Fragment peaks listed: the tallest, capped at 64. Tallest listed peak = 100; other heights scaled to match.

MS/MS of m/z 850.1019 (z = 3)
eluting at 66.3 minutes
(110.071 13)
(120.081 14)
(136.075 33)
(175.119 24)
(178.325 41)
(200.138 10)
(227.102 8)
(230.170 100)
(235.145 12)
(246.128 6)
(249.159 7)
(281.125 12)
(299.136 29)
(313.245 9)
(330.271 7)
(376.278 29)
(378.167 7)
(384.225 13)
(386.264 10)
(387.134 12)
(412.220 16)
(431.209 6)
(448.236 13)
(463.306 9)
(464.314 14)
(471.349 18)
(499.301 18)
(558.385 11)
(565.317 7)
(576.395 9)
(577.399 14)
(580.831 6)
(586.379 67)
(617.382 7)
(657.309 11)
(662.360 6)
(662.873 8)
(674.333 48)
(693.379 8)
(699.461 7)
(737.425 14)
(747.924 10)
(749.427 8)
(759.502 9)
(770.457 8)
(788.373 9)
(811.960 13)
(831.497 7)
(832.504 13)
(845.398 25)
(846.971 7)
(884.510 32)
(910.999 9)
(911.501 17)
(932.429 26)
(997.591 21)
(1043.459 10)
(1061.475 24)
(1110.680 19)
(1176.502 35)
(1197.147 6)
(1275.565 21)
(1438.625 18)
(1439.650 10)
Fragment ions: 175.119 -> y1; 448.236 -> y3; 674.333 -> y5; 788.373 -> y6; 845.398 -> y7; 932.429 -> y8; 1061.475 -> y9; 1176.502 -> y10; 1275.565 -> y11; 1438.625 -> y12; 586.379 -> b3; 770.457 -> b5; 884.510 -> b6; 997.591 -> b7; 499.301 -> b7^2; 1110.680 -> b8; 431.209 -> y3-NH3; 657.309 -> y5-NH3; 1043.459 -> y9-H2O; 558.385 -> a3; 227.102 -> PE internal; 281.125 -> PSN-H2O internal; 299.136 -> PSN internal; 378.167 -> YVD internal; 387.134 -> PEC(+57.02) internal; 412.220 -> PSNI internal; 471.349 -> LK(+229.16) internal; 136.075 -> imm(Y); 230.170 -> intact tag
Top hit: DLK(+229.16)PSNILYVDESGNPEC(+57.02)LR
Chance of being right: 0.99
Competing matches: none close
Modifications: a TMT 6/10/11-plex tag on K3 and carbamidomethylation on C18; Molecular formula: C107[13C]4H179N28[15N]O37S; Monoisotopic mass: 2547.2842 Da; Bonds covered: 14 of 19; Organism: Homo sapiens; Residues whose order the peaks leave open: D1-K3, P4-S5, P16-E17, C18-L19

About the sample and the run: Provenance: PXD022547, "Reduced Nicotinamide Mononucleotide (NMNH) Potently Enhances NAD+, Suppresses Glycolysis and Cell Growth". Sample source (organism): Homo sapiens. Sample details: material: cultured cells. Digested with trypsin. Acquisition details: instrument Orbitrap Fusion Lumos, fragmentation HCD.